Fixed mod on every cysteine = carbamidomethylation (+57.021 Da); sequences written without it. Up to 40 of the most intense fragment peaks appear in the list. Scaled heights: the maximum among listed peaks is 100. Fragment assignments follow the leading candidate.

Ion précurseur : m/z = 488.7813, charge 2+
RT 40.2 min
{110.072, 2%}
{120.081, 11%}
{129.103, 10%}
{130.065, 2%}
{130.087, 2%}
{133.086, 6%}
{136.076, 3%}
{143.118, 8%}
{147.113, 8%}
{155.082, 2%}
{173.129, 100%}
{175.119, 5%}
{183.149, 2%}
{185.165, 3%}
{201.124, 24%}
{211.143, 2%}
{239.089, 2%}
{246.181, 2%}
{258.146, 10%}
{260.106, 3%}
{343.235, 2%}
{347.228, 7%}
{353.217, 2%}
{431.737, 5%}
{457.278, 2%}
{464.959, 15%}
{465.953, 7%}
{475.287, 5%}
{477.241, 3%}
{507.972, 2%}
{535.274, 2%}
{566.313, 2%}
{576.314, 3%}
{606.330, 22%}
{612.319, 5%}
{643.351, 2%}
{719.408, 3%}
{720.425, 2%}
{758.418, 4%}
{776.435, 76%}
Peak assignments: 129.103: y1-H2O | 130.087: y1-NH3 | 147.113: y1 | 173.129: a2 | 201.124: b2 | 246.181: y2 | 258.146: b3 | 260.106: internal MQ | 347.228: y3 | 353.217: b4-H2O | 457.278: y4-H2O | 475.287: y4 | 606.330: y5 | 612.319: b6-H2O | 719.408: y6 | 758.418: y7-H2O | 776.435: y7
Candidate sequences:
#1 SLGIMQTVK (99%)
Mods: none
Formula: C42H77N11O13S
Precursor error: +5.9 ppm
Bond coverage: 7 of 8
Stretches of unproven order: S1-L2

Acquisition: The sample is from Homo sapiens. Cleavage enzyme: trypsin. The experiment used HCD for fragmentation.